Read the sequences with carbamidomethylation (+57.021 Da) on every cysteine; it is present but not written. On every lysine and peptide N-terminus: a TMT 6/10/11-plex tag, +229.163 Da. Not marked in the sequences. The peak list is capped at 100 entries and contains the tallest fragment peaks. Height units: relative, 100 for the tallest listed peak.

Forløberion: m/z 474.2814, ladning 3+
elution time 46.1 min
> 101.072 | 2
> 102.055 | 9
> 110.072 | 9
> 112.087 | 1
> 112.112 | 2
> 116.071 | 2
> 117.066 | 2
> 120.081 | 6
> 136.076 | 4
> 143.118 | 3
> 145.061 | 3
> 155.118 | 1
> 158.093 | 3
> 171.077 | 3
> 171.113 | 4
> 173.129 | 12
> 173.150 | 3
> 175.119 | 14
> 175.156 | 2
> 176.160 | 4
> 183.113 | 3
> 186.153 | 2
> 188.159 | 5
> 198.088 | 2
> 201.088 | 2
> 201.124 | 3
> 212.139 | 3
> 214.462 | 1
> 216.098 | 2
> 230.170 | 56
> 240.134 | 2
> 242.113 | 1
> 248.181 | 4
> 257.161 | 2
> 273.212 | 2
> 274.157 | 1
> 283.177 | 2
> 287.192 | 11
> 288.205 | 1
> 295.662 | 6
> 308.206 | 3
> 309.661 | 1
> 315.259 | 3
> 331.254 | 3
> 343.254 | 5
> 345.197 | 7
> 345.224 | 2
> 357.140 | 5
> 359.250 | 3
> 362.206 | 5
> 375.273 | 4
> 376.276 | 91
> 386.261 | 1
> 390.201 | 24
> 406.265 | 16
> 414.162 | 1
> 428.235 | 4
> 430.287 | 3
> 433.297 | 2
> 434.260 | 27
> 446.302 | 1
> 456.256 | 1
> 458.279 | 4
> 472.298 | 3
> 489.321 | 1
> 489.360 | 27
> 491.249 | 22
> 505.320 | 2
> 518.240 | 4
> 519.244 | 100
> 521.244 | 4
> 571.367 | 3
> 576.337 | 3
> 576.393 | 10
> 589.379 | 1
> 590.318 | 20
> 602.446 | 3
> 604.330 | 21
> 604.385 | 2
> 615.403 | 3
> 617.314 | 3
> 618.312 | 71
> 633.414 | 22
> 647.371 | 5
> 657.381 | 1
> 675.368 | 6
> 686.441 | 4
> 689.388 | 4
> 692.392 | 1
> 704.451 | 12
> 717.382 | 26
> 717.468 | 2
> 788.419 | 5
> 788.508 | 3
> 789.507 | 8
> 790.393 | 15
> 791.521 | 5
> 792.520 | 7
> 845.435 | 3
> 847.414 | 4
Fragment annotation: 376.276 [y1 +K] | 489.360 [y2 +L] | 576.393 [y3 +S] | 633.414 [y4 +G] | 704.451 [y5 +A] | 390.201 [b1 +C] | 519.244 [b2 +E] | 618.312 [b3 +V] | 717.382 [b4 +V] | 788.419 [b5 +A] | 845.435 [b6 +G] | 359.250 [y1-NH3] | 615.403 [y4-H2O] | 308.206 [y4-H2O++] | 686.441 [y5-H2O] | 362.206 [a1] | 491.249 [a2] | 590.318 [a3] | 689.388 [a4] | 117.066 [GS-CO internal] | 143.118 [VA-CO internal] | 145.061 [GS internal] | 171.113 [VA internal] | 173.129 [SL-CO internal] | 183.113 [SL-H2O internal] | 198.088 [AGS-H2O internal] | 201.124 [SL internal] | 216.098 [AGS internal] | 102.055 [E immonium] | 230.170 [tag ion]
Candidate: CEVVAGSLK
Conf.: 0.99
Not ruled out: none
Formula: C56[13C]8H111N13[15N]2O18S
Theoretical neutral mass: 1419.8161 Da
Share of listed intensity explained: 65%
Bonds covered: 8 of 8
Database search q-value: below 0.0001
Source protein: von Willebrand factor A domain-containing protein 8 (Vwa8, Q8CC88)

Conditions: Species sampled: Mus musculus. Sample conditions: material: skeletal muscle. The proteins were cleaved with trypsin. Source instrument: Q Exactive HF.